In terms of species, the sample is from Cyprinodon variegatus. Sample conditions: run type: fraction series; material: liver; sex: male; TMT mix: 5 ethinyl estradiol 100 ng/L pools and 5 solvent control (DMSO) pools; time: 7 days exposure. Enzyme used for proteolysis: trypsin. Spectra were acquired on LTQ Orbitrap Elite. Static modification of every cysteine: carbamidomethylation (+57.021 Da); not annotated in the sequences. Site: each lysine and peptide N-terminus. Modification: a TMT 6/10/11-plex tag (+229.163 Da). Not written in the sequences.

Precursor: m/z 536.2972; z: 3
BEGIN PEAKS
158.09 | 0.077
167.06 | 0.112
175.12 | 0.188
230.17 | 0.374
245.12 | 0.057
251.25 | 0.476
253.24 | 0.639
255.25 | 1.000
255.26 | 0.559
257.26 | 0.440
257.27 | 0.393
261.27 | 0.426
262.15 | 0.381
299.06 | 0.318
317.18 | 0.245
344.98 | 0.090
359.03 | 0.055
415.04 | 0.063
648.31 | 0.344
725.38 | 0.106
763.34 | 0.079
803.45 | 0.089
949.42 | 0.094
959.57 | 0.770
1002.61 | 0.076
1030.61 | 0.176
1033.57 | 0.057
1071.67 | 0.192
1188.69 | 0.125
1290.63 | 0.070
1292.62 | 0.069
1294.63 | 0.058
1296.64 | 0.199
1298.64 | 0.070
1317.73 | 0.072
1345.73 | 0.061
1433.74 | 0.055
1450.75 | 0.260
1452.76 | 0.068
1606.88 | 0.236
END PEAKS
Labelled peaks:
158.09 → y1-NH3
175.12 → y1
230.17 → whole tag
245.12 → y2-NH3
262.15 → y2
648.31 → y5
763.34 → y6
949.42 → y7
959.57 → b4
1002.61 → a5
1030.61 → b5
1317.73 → a7
1345.73 → b7
1606.88 → parent
Match: AKWDAWESR 99%
Modified residues: only the fixed ones
Monoisotopic mass: 1605.8669 Da
Cleavages seen: 6 of 8
Neutral mass: 1605.870 Da